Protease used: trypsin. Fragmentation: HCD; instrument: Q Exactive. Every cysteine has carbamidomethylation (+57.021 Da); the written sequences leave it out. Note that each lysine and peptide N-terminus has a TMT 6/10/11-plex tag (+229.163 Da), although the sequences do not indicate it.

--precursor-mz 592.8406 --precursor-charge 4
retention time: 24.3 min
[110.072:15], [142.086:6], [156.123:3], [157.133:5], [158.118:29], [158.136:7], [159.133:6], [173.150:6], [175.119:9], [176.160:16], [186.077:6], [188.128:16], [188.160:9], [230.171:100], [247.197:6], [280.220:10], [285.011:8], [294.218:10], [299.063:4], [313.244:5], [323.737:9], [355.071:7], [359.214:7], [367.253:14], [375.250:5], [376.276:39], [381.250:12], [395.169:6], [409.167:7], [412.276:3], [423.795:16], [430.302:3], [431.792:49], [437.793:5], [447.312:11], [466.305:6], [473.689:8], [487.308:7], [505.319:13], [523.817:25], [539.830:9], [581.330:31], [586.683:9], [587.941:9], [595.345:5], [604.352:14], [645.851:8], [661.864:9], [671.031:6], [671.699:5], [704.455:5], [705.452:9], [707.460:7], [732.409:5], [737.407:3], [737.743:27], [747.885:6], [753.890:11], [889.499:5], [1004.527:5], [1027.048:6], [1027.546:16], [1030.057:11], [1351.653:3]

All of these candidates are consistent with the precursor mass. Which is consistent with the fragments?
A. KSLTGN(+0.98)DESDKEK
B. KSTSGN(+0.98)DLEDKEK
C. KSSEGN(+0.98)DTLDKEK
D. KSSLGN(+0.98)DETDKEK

Best fit: D
How many b and y ions does each candidate match? 5 for A, 5 for B, 6 for C and 15 for D.

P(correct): 99%
Peak identities: y1 = 376.276, y2 = 505.319, y3^2 = 431.792, y5^2 = 539.830, y6^2 = 604.352, y7^2 = 661.864, y9^2 = 747.885, b1^2 = 294.218, b3^2 = 381.250, b4^2 = 437.793, b5^2 = 466.305, b6^2 = 523.817, b7^2 = 581.330, b8^2 = 645.851, b10^2 = 753.890, y2-H2O = 487.308, y6-H2O^2 = 595.345, intact tag = 230.171